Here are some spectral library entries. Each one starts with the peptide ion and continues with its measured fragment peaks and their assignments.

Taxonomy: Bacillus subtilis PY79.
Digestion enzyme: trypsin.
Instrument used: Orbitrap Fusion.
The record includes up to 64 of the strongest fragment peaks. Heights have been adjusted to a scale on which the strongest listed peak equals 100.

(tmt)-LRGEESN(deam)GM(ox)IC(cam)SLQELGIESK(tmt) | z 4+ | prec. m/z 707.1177
110.072	10	?
120.081	7	?
136.076	12	?
175.119	9	?
213.088	6	?
230.171	40	intact tag
248.182	7	?
258.109	7	internal QE
259.267	100	?
329.240	6	?
376.277	44	y_1
389.210	10	?
442.324	8	?
463.309	37	y_2
467.238	6	?
473.330	10	?
506.278	5	?
520.276	5	?
570.383	14	?
574.342	7	y_3-H2O
592.353	41	y_3
607.383	7	?
648.368	17	?
669.334	8	?
670.448	5	?
689.390	5	?
698.442	28	?
705.437	8	y_4
762.458	34	y_5
777.410	7	?
798.376	7	?
875.542	6	y_6
984.456	8	?
1011.548	6	?
1016.524	58	b_7
1039.543	6	?
1071.555	6	?
1073.543	23	b_8
1081.507	18	?
1128.594	10	?
1156.579	9	b_9-CH4SO
1220.582	69	b_9
1241.674	10	?
1269.659	7	b_10-CH4SO
1305.670	14	a_10
1333.665	27	b_10
1401.690	10	?
1407.712	7	?
1429.697	9	b_11-CH4SO
1465.701	7	a_11
1488.731	9	?
1493.698	16	b_11
1498.720	9	?
1516.731	11	b_12-CH4SO
1562.719	25	b_12-H2O
1580.729	25	b_12
1665.819	8	a_13
1675.802	7	b_13-H2O
1693.816	8	b_13
1757.874	13	b_14-CH4SO
1821.870	14	b_14
1885.912	9	?
1950.912	9	b_15
2308.191	8	?
Confidence in the match: 95%

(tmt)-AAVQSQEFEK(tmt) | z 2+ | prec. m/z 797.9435
101.071	1	imm(Q)
136.076	1	?
176.160	4	?
188.160	4	?
216.098	1	?
230.170	30	intact tag
248.181	2	?
259.266	100	?
273.213	5	a_1
301.208	8	b_1
317.259	1	?
331.218	2	?
344.250	4	a_2
359.213	2	?
372.245	13	b_2
376.276	13	y_1
428.235	1	?
443.319	3	a_3
463.309	2	?
471.314	9	b_3
473.330	9	?
477.324	2	?
505.320	4	y_2
529.328	1	?
542.278	1	?
564.357	4	?
571.378	1	a_4
599.373	7	b_4
606.278	1	?
637.305	4	?
641.420	6	?
652.388	5	y_3
668.391	1	b_5-H2O
670.337	2	?
673.446	4	?
677.441	2	?
686.406	3	b_5
703.435	1	?
734.339	2	?
755.507	2	?
765.907	1	?
781.430	2	y_4
814.465	2	b_6
852.396	3	?
862.394	1	?
909.491	1	y_5
915.515	2	a_7
923.435	2	?
943.506	6	b_7
960.596	1	?
996.522	4	y_6
1057.648	1	?
1107.554	2	y_7-NH3
1124.580	3	y_7
1219.625	2	b_9
1223.648	2	y_8
1294.689	2	y_9
1365.723	2	?
1418.741	1	?
1419.744	2	?
1436.754	13	?
1549.798	1	?
1577.860	2	?
1594.887	19	prec
Confidence in the match: 99%

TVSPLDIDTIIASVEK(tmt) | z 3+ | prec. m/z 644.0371
120.081	7	?
136.075	6	?
159.113	9	?
173.129	52	a_2
175.119	6	?
183.149	9	internal PL-CO
185.093	5	internal SP
201.124	21	b_2
211.144	6	internal PL
229.118	5	internal LD
230.171	28	intact tag
233.129	4	?
244.093	5	?
254.150	4	?
259.269	66	?
288.156	5	b_3
298.177	4	internal SPL
312.156	7	?
326.172	31	internal PLD
376.277	49	y_1
411.261	5	?
413.204	19	internal SPLD
427.184	4	?
439.256	9	internal PLDI
487.309	11	y_2-H2O
498.295	5	b_5
505.320	100	y_2
508.278	5	?
526.289	8	?
531.299	5	?
554.284	21	internal PLDID
556.289	5	?
559.331	7	?
587.326	5	?
595.310	4	b_6-H2O
600.357	8	?
601.360	13	?
604.389	24	y_3
613.321	5	b_6
626.365	4	?
637.321	14	?
641.316	11	?
655.332	8	internal PLDIDT
673.410	4	y_4-H2O
691.421	54	y_4
708.395	5	b_7-H2O
724.354	13	?
726.407	4	b_7
742.364	9	?
744.448	8	y_5-H2O
747.427	5	?
748.429	14	?
750.410	5	?
762.458	48	y_5
768.415	4	?
837.437	9	?
841.433	4	b_8
855.448	8	?
857.532	5	y_6-H2O
875.543	21	y_6
906.459	4	?
924.470	9	b_9-H2O
942.479	6	b_9
1037.555	4	b_10-H2O
Confidence in the match: 99%

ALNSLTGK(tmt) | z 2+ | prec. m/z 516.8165
110.071	4	?
136.076	2	?
144.081	1	?
157.134	11	a_2
173.129	1	?
174.088	2	?
175.119	1	?
176.160	4	?
184.072	2	?
185.129	6	b_2
188.160	4	?
202.083	4	?
225.197	3	?
230.171	37	intact tag
248.181	8	?
253.192	1	?
254.150	1	?
259.264	100	?
270.146	1	?
297.157	3	internal LNS-H2O
298.141	1	?
299.172	2	b_3
315.167	3	internal LNS
315.260	5	?
341.183	1	?
343.255	6	?
367.235	1	?
368.194	3	b_4-H2O
376.277	17	y_1
386.205	1	b_4
402.293	2	?
430.288	6	?
433.299	19	y_2
445.247	2	?
454.267	1	?
455.262	2	?
475.346	1	?
487.310	1	?
490.320	2	?
505.321	1	?
507.802	7	?
532.279	2	?
534.347	37	y_3
544.332	1	?
549.326	2	?
602.373	9	?
629.419	1	y_4-H2O
647.432	8	y_4
657.388	2	?
674.398	1	?
675.397	2	?
689.406	5	?
690.409	10	?
734.464	6	y_5
803.493	3	?
831.482	1	y_6-NH3
848.507	3	y_6
855.468	1	?
856.471	6	?
873.528	3	?
874.530	32	?
1391.819	4	?
Confidence in the match: 99%